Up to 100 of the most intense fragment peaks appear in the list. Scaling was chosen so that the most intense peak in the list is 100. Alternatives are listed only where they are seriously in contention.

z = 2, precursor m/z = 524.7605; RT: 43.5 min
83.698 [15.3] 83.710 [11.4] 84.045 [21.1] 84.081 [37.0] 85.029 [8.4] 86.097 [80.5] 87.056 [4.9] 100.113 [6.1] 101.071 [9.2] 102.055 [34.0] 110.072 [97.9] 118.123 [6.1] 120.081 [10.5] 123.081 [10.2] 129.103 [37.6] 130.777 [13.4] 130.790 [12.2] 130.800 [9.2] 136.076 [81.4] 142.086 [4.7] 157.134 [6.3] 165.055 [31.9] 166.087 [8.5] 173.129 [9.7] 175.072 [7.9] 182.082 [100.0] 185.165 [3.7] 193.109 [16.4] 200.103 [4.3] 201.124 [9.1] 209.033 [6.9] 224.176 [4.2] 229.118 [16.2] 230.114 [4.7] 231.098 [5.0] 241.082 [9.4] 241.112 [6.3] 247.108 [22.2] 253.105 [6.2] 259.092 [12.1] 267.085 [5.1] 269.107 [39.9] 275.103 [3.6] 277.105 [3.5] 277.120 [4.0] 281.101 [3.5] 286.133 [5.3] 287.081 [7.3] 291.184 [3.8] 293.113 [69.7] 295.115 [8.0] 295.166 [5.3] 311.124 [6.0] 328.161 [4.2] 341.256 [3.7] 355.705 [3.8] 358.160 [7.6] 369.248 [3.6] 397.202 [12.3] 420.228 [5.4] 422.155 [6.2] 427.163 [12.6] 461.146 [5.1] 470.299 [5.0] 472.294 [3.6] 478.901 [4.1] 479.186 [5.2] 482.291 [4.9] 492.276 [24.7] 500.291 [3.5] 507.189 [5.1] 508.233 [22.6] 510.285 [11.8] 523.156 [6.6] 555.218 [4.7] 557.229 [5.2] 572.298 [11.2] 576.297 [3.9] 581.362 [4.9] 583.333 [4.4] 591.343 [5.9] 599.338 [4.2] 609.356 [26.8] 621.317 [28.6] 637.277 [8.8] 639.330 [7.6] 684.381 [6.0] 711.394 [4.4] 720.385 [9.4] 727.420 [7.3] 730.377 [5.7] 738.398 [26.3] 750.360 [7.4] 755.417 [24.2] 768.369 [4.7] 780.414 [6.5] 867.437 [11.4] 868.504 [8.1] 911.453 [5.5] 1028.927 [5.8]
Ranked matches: {"HMKIVEEY": "firm"}
Modifications: none | Elemental formula: C47H73N11O14S | Calculated mass: 1047.5059 Da | Intensity explained: 58% | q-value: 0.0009 | Protein match: Pre-mRNA-splicing factor SLU7 (SLU7, O95391) | Residues the ladder does not order: none
Ions assigned:
m/z 182.082: y1
m/z 311.124: y2
m/z 780.414: y6
m/z 911.453: y7
m/z 269.107: b2
m/z 397.202: b3
m/z 510.285: b4
m/z 609.356: b5
m/z 738.398: b6
m/z 867.437: b7
m/z 293.113: y2-H2O
m/z 422.155: y3-H2O
m/z 492.276: b4-H2O
m/z 591.343: b5-H2O
m/z 720.385: b6-H2O
m/z 241.112: a2
m/z 482.291: a4
m/z 581.362: a5
m/z 201.124: internal VE-CO
m/z 229.118: internal VE
m/z 231.098: internal EE-CO
m/z 241.082: internal EE-H2O
m/z 259.092: internal EE
m/z 341.256: internal KIV
m/z 358.160: internal VEE
m/z 470.299: internal KIVE
m/z 472.294: internal MKIV
m/z 84.045: Imm-E-H2O
m/z 84.081: Imm-K-NH3
m/z 86.097: Imm-L/I
m/z 102.055: Imm-E
m/z 110.072: Imm-H
m/z 136.076: Imm-Y

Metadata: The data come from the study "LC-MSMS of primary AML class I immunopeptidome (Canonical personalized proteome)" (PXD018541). The sample analysed here came from Homo sapiens. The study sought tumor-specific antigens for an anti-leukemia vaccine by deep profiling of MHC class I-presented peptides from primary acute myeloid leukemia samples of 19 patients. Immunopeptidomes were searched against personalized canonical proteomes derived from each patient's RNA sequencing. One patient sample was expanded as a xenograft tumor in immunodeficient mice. Conditions of this sample: material: leukemic blasts; clinical group: acute myeloid leukemia; extract: MHC class I peptides. Enzyme: none (no digestion step). Acquired on Q Exactive HF.